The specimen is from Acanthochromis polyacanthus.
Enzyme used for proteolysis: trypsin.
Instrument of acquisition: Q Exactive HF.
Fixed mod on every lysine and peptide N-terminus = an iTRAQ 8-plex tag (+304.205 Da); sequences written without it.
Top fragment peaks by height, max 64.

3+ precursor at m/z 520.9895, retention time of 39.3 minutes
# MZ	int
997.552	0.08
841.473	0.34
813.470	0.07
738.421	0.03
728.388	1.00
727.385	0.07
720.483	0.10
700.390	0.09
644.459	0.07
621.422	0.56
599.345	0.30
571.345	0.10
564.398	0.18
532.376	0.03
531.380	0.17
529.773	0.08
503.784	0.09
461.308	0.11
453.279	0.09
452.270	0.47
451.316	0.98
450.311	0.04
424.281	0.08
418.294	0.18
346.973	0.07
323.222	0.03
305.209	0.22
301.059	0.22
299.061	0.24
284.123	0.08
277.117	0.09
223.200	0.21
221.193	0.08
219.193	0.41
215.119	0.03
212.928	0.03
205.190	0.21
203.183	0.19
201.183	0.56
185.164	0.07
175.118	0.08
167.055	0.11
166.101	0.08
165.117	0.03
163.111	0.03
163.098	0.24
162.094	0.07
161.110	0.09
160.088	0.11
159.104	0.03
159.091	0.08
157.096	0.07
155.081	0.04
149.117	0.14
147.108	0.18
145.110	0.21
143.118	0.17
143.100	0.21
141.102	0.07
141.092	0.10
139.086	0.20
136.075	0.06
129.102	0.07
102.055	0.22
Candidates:
- FFELVGLK 99%
Molecular formula: C62[13C]14H121N15[15N]2O17
Precursor error: -4.5 ppm
Explained intensity: 45%
Bonds covered: 7 of 7
Protein match: Parvalbumin (A0A3Q1EBK5)
Position in protein: 30-37
Taxon: Acanthochromis polyacanthus
Marked peaks: [(102.055, "Imm-E"), (305.209, "tag ion"), (424.281, "a1"), (451.316, "y1"), (452.270, "b1"), (564.398, "y2"), (571.345, "a2"), (599.345, "b2"), (621.422, "y3"), (700.390, "a3"), (720.483, "y4"), (728.388, "b3"), (813.470, "a4"), (841.473, "b4"), (997.552, "b6")]